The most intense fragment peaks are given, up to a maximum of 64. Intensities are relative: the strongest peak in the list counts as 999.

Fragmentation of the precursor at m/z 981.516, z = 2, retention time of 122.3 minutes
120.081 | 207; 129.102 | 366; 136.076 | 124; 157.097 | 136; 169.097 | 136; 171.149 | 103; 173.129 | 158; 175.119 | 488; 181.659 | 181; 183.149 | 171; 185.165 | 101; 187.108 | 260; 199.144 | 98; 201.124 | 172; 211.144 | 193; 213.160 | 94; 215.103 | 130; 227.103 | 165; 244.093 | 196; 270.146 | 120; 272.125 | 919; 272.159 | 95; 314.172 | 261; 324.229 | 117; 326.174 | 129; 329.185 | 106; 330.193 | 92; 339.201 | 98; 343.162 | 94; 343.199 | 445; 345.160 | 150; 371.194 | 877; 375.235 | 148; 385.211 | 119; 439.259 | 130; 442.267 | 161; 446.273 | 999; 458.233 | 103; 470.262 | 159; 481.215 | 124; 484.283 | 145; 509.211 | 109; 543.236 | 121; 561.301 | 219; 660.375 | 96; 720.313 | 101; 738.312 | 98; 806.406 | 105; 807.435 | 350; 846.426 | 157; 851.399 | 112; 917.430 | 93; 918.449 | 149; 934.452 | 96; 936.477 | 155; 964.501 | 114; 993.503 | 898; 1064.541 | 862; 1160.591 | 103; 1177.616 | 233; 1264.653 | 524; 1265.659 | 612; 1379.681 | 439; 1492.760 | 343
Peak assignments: y1 = 175.119, y3 = 375.235, y4 = 446.273, y5 = 561.301, y6 = 660.375, y7 = 807.435, y8 = 936.477, y9 = 993.503, y10 = 1064.541, y11 = 1177.616, y12 = 1264.653, y13 = 1379.681, y14 = 1492.760, b2 = 157.097, b3 = 272.125, b4 = 371.194, b5 = 470.262, y11-NH3 = 1160.591, a2 = 129.102, a4 = 343.199, a5 = 442.267, int. VV-CO = 171.149, int. SL-CO = 173.129, int. VL-CO = 185.165, int. VD-CO = 187.108, int. VV = 199.144, int. SL = 201.124, int. VL = 213.160, int. VD = 215.103, int. SLA = 272.159, int. VDV = 314.172, int. SLAG = 329.185, immonium F = 120.081, y12 iso1 = 1265.659
Best hit: GVDVVLDSLAGEFVDASLR (secure, 99%)
Mods: none | Elemental formula: C86H140N22O30 | Share of listed intensity explained: 75% | Cleavages seen: 16 of 18 | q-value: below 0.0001 | Taxon: Mycobacterium tuberculosis | Neutral mass: 1961.017 Da | Residues the ladder does not order: G1-V2, S17-L18

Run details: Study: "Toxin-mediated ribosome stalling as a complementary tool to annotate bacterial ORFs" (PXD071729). The sample originates from Mycobacterium tuberculosis H37Rv. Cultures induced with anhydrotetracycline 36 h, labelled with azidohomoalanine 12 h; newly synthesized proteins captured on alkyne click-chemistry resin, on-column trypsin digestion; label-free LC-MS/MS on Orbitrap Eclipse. Digestion protease: trypsin. The experiment used Orbitrap Eclipse as its mass spectrometer.